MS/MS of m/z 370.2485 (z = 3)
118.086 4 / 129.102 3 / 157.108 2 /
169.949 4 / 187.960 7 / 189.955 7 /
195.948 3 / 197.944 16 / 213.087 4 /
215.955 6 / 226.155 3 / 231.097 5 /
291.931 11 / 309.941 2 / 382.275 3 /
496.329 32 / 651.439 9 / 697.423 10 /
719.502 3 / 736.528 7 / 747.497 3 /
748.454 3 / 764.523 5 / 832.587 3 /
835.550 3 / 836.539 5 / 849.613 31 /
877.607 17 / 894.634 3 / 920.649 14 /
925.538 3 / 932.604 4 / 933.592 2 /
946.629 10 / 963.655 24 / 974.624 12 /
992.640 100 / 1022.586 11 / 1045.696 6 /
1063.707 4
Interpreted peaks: y1 +V = 118.086 | b5 = 651.439 | b6 +I = 764.523 | b7 +L = 877.607 | b8++ +N = 496.329 | b6-NH3 = 747.497 | b8-NH3 = 974.624 | a6 = 736.528 | a7 = 849.613
Ranked matches:
1. RPKLRILNV | secure, 99%
Modifications: none; Formula: C50H93N17O11; Error: -0.3 ppm; Intensity explained: 30%; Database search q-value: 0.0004; Species: Homo sapiens; Measured neutral mass: 1107.724 Da; Order not shown by the fragments: R1-R5

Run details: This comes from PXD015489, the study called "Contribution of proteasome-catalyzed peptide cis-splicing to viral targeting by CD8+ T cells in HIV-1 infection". The biological source of the sample is Homo sapiens. The sample: strain: C8166; material: T cell line cells; treatment: uninfected; extract: HLA class I-bound peptides (W6/32 immunoprecipitation). No protease was added before measurement. The instrument was Orbitrap Fusion Lumos.